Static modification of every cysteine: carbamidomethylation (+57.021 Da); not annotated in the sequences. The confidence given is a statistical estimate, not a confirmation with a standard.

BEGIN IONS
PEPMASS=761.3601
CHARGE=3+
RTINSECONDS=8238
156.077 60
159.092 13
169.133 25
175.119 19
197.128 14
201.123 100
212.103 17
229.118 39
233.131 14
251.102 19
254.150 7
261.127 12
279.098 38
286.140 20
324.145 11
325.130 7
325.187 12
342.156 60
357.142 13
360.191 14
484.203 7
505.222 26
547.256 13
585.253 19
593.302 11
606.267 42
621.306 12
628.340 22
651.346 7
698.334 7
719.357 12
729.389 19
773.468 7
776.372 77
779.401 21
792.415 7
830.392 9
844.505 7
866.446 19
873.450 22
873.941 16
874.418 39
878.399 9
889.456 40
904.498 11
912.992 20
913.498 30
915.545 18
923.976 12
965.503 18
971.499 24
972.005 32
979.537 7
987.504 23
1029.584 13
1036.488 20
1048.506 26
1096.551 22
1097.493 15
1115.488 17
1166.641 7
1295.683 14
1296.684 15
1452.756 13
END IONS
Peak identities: y1 at 156.077, y2 at 342.156, y3 at 505.222, y4 at 606.267, y5 at 719.357, y6 at 776.372, y7 at 889.456, y8 at 1036.488, b2 at 229.118, b3 at 286.140, b8 at 830.392, y2-H2O at 324.145, b5-H2O at 484.203, b6-H2O at 585.253, b7-H2O at 698.334, b11-H2O at 1115.488, a2 at 201.123, internal LM[+15.9949]-CO at 233.131, internal LM[+15.9949] at 261.127, immonium W at 159.092
Match: DLGSETINDTSLM[+15.9949]IGITYWH
Estimated probability: 90%
Could also be: DLGSETINDTSLM[+15.9949]IGLTYWH [10%]
The I/L forms fit the peaks equally well.
Mods: oxidation on M13; Chemical formula: C100H152N24O35S; Cleavages seen: 11 of 19; Precursor neutral mass: 2281.058 Da

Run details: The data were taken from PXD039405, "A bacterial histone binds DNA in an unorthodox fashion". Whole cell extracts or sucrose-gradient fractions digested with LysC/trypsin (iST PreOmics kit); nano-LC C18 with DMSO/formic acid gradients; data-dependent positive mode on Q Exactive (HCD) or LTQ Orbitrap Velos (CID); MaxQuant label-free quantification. Sample conditions: organism: Bdellovibrio bacteriovorus; material: cells; extract: whole cell extract; method: Q Exactive, HCD, 120 min gradient. For digestion, trypsin was used. For these spectra the fragmentation method was HCD.